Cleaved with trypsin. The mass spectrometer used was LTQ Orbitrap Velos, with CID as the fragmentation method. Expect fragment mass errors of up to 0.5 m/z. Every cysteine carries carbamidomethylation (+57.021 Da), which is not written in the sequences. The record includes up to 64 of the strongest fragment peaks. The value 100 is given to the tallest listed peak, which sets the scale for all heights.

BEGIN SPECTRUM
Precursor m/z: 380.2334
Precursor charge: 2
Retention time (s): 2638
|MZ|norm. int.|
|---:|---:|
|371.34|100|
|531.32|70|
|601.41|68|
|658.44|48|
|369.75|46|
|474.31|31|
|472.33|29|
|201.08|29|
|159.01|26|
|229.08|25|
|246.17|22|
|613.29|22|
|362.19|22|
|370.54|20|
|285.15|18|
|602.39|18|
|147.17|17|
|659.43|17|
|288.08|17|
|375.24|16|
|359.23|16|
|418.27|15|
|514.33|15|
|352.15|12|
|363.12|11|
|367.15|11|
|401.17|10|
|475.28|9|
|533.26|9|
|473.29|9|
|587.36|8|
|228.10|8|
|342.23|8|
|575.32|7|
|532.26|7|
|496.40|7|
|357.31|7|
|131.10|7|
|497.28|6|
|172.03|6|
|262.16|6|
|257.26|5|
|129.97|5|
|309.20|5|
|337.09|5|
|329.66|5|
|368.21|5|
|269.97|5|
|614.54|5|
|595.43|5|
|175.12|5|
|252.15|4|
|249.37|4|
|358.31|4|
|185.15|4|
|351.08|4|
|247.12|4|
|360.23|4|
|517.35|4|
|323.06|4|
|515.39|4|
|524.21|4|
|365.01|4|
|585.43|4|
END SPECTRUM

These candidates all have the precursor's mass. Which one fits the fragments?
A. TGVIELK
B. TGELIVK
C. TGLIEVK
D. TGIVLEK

Selected: B, TGELIVK. Matched b and y ions by option: 8 for A, 12 for B, 9 for C and 7 for D.

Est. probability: 99%
Assigned peaks: 147.17: y1 | 246.17: y2 | 359.23: y3 | 472.33: y4 | 601.41: y5 | 658.44: y6 | 159.01: b2 | 288.08: b3 | 401.17: b4 | 514.33: b5 | 613.29: b6 | 342.23: y3-NH3 | 595.43: b6-H2O | 131.10: a2 | 371.34: p-H2O++ | 360.23: y3 13C | 473.29: y4 13C | 515.39: b5 13C | 602.39: y5 13C | 659.43: y6 13C